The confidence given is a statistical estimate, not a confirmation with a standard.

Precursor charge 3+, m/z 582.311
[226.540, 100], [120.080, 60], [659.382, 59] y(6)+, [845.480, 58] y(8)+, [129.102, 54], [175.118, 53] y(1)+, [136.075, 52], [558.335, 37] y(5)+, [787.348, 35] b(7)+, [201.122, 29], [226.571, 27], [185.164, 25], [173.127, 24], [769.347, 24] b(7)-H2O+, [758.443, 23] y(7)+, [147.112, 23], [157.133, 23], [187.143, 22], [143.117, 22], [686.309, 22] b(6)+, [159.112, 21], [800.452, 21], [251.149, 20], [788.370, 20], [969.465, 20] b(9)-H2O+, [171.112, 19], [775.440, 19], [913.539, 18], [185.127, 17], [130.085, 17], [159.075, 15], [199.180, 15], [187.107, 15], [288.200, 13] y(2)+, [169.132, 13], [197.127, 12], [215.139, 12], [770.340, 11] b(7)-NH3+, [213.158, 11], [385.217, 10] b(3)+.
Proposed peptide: LRN(deam)GEDTISVTGNVLR, probability 98%
Mods: deamidation on N3
Formula: C72H125N23O27
Calculated monoisotopic mass: 1743.9115 Da
Share of listed intensity explained: 33%
Cleavages seen: 9 of 15
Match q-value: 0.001
Measured neutral mass: 1743.911 Da

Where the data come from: Proteolysis was carried out with trypsin. Instrument = Orbitrap Exploris 480.